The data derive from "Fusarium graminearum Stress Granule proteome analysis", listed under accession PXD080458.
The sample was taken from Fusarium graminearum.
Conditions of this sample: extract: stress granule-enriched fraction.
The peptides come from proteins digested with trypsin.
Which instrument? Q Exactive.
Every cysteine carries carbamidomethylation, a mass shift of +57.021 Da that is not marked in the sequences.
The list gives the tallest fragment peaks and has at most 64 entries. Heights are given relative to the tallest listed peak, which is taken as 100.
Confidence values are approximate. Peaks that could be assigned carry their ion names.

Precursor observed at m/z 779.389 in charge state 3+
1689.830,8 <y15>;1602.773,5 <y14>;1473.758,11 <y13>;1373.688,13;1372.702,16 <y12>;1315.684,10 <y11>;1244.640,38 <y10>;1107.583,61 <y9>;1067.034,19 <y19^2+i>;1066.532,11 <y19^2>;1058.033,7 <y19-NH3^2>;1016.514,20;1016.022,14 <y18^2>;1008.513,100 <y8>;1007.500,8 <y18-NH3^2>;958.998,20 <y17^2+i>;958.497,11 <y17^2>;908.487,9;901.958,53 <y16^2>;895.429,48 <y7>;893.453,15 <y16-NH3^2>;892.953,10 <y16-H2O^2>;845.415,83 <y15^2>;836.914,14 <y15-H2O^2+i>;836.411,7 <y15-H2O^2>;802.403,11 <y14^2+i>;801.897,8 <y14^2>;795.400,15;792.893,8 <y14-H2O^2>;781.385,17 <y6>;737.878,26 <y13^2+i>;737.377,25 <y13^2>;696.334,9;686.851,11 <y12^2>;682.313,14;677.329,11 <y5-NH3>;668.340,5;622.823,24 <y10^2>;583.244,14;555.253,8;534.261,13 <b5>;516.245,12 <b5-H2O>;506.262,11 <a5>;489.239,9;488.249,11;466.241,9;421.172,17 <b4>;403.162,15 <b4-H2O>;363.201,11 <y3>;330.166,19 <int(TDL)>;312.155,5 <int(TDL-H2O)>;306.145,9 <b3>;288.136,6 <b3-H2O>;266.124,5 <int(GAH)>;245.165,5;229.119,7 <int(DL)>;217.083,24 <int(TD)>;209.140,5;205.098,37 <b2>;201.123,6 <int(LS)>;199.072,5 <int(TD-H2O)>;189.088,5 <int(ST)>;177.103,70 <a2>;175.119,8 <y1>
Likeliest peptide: GFTDLLSETGAHVLNSW(diox)LSTR
Match confidence: 85%
Alternative assignments: none close
Mods: dioxidation on W17
Molecular formula: C102H158N28O35
Calculated mass: 2335.1444 Da
Intensity explained: 87%
Cleavages seen: 16 of 20
Source protein: Elongation factor 1-beta (FUG_LOCUS257877, A0A2H3FTD3)
Residues: 2-22
Organism: Gibberella zeae
Measured neutral mass: 2335.145 Da
Stretches of unproven order: G1-F2, S16-L18, S19-T20